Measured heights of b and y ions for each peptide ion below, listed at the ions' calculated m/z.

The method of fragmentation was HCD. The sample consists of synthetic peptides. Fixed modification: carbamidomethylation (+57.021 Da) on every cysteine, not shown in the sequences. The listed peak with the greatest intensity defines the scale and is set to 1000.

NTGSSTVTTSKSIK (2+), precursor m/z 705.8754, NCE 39
<pre>
  1195.6528 | 521 "y12+"
  1138.6313 | 256 "y11+"
  1051.5994 | 201 "y10+"
  964.5673 | 196 "y9+"
  863.5197 | 444 "y8+"
  764.4512 | 914 "y7+"
  663.4036 | 280 "y6+"
  562.3559 | 300 "y5+"
  475.3239 | 199 "y4+"
  347.2289 | 213 "y3+"
  273.1194 | 151 "b3+"
  216.0979 | 1000 "b2+"
  147.1128 | 281 "y1+"
</pre>

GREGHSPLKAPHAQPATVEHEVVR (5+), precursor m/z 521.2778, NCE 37
<pre>
  1335.7015 | 95 "y12+"
  1264.6644 | 64 "y11+"
  1136.6058 | 531 "y10+"
  1130.6066 | 19 "b11+"
  1130.6010 | 19 "y21++"
  1039.5531 | 193 "y9+"
  1033.5607 | 46 "y19++"
  1033.5537 | 46 "b10+"
  968.5160 | 347 "y8+"
  962.5167 | 43 "b9+"
  941.5183 | 28 "y17++"
  917.9872 | 23 "b18++"
  884.9763 | 60 "y16++"
  868.4530 | 222 "b17++"
  867.4683 | 303 "y7+"
  834.4217 | 70 "b8+"
  820.9288 | 40 "y15++"
  817.9291 | 36 "b16++"
  785.4102 | 175 "y14++"
  768.3999 | 733 "y6+"
  736.8839 | 86 "y13++"
  733.8842 | 238 "b14++"
  669.8549 | 106 "b13++"
  668.3544 | 42 "y12++"
  660.3655 | 43 "y18+++"
  655.3414 | 26 "b19+++"
  639.3573 | 935 "y5+"
  634.3364 | 184 "b12++"
  628.0146 | 48 "y17+++"
  624.2849 | 548 "b6+"
  590.3199 | 87 "y16+++"
  568.8066 | 698 "y10++"
  547.6216 | 55 "y15+++"
  545.6218 | 102 "b16+++"
  537.2528 | 659 "b5+"
  523.9426 | 124 "y14+++"
  521.9428 | 30 "b15+++"
  520.2802 | 178 "y9++"
  517.2805 | 147 "b10++"
  502.2984 | 1000 "y4+"
  491.5917 | 143 "y13+++"
  489.5919 | 281 "b14+++"
  484.7616 | 284 "y8++"
  481.7620 | 27 "b9++"
  446.9057 | 152 "b13+++"
  423.2267 | 85 "b12+++"
  417.7145 | 69 "b8++"
  400.1939 | 181 "b4+"
  384.7036 | 110 "y6++"
  379.5401 | 72 "y10+++"
  373.2558 | 593 "y3+"
  361.1725 | 139 "b7++"
  343.1725 | 83 "b3+"
  320.1823 | 583 "y5++"
  312.6461 | 812 "b6++"
  274.1874 | 162 "y2+"
  269.1300 | 947 "b5++"
  214.1299 | 59 "b2+"
  175.1190 | 448 "y1+"
</pre>

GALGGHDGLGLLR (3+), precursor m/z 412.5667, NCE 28
<pre>
  743.4410 | 195 "y7+"
  665.3002 | 21 "b8+"
  628.4141 | 147 "y6+"
  571.3926 | 27 "y5+"
  554.3171 | 709 "y11++"
  497.7751 | 1000 "y10++"
  469.2643 | 138 "y9++"
  458.3085 | 180 "y4+"
  440.7536 | 239 "y8++"
  401.2871 | 25 "y3+"
  299.1714 | 40 "b4+"
  288.2030 | 45 "y2+"
  242.1499 | 30 "b3+"
  175.1190 | 46 "y1+"
  129.0659 | 110 "b2+"
</pre>

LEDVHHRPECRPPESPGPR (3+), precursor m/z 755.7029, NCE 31
<pre>
  1113.5436 | 222 "b9+"
  904.9397 | 104 "y15++"
  887.4482 | 95 "b7+"
  876.9153 | 204 "b14++"
  836.4261 | 685 "y8+"
  767.8808 | 111 "y13++"
  715.3413 | 543 "b11++"
  689.8303 | 425 "y12++"
  594.2882 | 207 "b5+"
  576.7826 | 1000 "y10++"
  513.2780 | 394 "y5+"
  426.2459 | 81 "y4+"
  358.1609 | 91 "b3+"
  175.1190 | 146 "y1+"
</pre>